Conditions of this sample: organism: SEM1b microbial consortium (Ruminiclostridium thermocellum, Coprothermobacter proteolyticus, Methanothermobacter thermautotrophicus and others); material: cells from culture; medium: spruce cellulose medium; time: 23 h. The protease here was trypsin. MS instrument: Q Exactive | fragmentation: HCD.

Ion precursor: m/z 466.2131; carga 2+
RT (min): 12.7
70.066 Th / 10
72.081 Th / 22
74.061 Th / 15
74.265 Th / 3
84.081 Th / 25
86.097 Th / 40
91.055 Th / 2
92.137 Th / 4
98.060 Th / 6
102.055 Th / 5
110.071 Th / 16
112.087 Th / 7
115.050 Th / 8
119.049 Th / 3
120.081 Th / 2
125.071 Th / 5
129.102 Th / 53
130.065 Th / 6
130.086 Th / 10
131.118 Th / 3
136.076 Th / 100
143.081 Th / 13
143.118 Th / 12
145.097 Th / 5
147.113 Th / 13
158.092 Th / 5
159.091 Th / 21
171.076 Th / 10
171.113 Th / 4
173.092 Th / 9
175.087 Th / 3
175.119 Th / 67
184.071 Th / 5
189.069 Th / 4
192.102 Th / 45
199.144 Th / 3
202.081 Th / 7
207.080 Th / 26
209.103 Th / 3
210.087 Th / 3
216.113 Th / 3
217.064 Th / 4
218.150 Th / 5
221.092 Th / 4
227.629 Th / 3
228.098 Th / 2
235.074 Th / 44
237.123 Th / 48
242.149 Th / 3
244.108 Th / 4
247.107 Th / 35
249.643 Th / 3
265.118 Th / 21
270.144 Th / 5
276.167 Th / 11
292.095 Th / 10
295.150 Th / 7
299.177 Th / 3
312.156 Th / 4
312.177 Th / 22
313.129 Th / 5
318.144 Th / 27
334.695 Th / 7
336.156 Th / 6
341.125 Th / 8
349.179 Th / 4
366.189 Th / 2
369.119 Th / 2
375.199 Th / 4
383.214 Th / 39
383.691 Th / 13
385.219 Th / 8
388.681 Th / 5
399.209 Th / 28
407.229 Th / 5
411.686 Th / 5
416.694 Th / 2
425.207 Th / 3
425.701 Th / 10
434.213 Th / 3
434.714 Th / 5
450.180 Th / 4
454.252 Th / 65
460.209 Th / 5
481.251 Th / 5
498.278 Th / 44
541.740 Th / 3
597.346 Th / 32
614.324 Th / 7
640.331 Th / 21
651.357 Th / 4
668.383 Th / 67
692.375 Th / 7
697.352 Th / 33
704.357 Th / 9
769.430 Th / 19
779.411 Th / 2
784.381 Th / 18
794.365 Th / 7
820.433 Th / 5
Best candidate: M(ox)SGWAAHR (prob. 99%)
Modified residues: oxidation on M1
Chemical formula: C39H58N14O11S
Precursor mass error: -1.5 ppm
Intensity explained: 32%
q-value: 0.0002
Protein: Citrate synthase (Cthe_3027, A3DJU4)
Location: 418-425
Taxon: Acetivibrio thermocellus
Peak labels: [(110.071, "imm(H)"), (112.087, "imm(R-17)"), (158.092, "y1-17"), (159.091, "imm(W)"), (171.076, "b2-64"), (175.119, "y1"), (207.080, "a2"), (217.064, "b2-18"), (227.629, "y4^2"), (228.098, "b3-64"), (235.074, "b2"), (292.095, "b3"), (295.150, "y2-17"), (312.156, "y5-17^2"), (312.177, "y2"), (349.179, "y6^2"), (366.189, "y3-17"), (383.214, "y3"), (383.691, "y7-18^2"), (434.213, "precursor-64^2"), (454.252, "y4"), (640.331, "y5"), (697.352, "y6"), (784.381, "y7")]
Another precursor seems to contribute: YTAVVSHR, 2+, precursor 466.75. Ions: b2 265.118, b3 336.156, y3 399.209, y4 498.278, y5 597.346, y6 668.383, y7 769.430